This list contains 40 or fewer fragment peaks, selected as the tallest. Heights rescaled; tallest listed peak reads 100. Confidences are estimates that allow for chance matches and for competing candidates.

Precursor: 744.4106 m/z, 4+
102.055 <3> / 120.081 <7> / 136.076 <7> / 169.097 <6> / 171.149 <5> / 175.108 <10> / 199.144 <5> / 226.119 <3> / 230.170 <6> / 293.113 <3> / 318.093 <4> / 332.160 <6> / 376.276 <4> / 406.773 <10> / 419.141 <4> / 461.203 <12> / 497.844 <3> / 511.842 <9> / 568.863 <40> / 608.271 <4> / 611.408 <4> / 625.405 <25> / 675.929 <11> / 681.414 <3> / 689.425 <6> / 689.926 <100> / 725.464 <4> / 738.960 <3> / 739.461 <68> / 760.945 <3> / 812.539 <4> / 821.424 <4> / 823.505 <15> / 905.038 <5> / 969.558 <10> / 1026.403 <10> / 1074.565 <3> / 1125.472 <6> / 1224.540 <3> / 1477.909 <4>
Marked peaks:
  175.108 y_2
  812.539 b_4
  406.773 b_4(2+)
  511.842 b_6(2+)
  568.863 b_7(2+)
  625.405 b_8(2+)
  689.926 b_9(2+)
  1477.909 b_10
  739.461 b_10(2+)
  823.505 b_12(2+)
  905.038 b_13(2+)
  969.558 b_14(2+)
  681.414 b_9-NH3(2+)
  169.097 int PA
  171.149 int VV-CO
  199.144 int VV
  226.119 int GPA
  293.113 int YE
  318.093 int SDD
  332.160 int PAY
  419.141 int TSDD
  461.203 int PAYE
  608.271 int PAYEF
  102.055 imm(E)
  120.081 imm(F)
  136.076 imm(Y)
  230.170 cleaved tag
Peptide matches:
#1 [+229.1629]-K[+229.1629]GPAPLNLEVPAYEFTSDDVVVVG (prob. 90%)
Modified residues: a TMT 6/10/11-plex tag on the N-terminus and a TMT 6/10/11-plex tag on K1; Calculated monoisotopic mass: 2973.6105 Da; Precursor error: +0.9 ppm; Species: Mus musculus

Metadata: Source species: Mus musculus. Experimental condition: strain: C57BL/6J; material: quadriceps muscle; extract: TiO2 phosphopeptide enrichment (acetyl-lysine flow-through); sex: male; mixed groups: young, aged, aged + Corylin, pooled reference. Enzyme: trypsin. Which instrument? Orbitrap Fusion Lumos.